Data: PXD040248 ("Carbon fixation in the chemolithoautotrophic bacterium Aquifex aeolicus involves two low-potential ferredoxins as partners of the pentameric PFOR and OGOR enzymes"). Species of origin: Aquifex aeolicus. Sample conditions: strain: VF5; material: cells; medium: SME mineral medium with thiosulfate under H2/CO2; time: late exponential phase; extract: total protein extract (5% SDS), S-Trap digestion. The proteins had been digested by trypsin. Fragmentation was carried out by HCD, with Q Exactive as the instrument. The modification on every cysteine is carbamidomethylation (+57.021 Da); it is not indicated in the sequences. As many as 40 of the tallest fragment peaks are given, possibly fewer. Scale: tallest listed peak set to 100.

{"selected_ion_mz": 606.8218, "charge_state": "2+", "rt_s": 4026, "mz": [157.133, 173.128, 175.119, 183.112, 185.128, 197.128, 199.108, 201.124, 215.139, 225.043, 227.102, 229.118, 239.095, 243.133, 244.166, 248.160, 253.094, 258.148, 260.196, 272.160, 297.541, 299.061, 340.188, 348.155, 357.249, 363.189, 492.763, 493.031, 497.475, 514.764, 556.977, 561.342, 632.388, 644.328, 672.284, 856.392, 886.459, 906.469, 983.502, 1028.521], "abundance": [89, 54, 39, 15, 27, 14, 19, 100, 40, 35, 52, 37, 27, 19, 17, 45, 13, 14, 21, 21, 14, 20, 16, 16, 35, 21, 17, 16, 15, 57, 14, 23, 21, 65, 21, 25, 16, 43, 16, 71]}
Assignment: AIGSDHAGFPLK (55%)
Neutral mass: 1211.629 Da
Assigned peaks: {"y2": 260.20, "y3": 357.25, "y5": 561.34, "y6": 632.39, "y10": 1028.52, "y10++": 514.76, "b2": 185.13, "b9": 856.39, "a2": 157.13, "int. IGS": 258.15}